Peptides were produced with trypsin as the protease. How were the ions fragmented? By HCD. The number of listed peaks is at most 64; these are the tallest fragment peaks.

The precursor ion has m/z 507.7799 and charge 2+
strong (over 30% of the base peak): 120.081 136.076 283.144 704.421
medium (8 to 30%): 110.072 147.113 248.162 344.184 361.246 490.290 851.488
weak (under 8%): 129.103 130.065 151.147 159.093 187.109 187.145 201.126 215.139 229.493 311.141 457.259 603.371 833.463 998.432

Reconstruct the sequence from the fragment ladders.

Neutral precursor mass: 1013.545 Da, from m/z 507.7799 at charge 2+.

y ions, from the C-terminus, starting at water plus a proton (19.018):
y1 147.113: +128.095 = K
y2 248.162: +101.049 = T
y3 361.246: +113.084 = L/I
y4 490.290: +129.044 = E
y5 603.371: +113.081 = L/I
y6 704.421: +101.050 = T
y7 851.488: +147.067 = F
Interval from the last y ion to the full peptide (MH+): 163.06 = Y

Record: peptide YFTLEITK, matched; mass 1013.543 Da, calculated. These steps cannot tell L from I.

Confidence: confident, 99%
Fragment annotation: 120.081 -> Imm-F, 129.103 -> y_1-H2O+, 136.076 -> Imm-Y, 147.113 -> y_1+, 187.145 -> internal-TL-CO, 215.139 -> internal-TL, 248.162 -> y_2+, 283.144 -> a_2+, 311.141 -> b_2+, 344.184 -> internal-TLE, 361.246 -> y_3+, 490.290 -> y_4+, 603.371 -> y_5+, 704.421 -> y_6+, 851.488 -> y_7+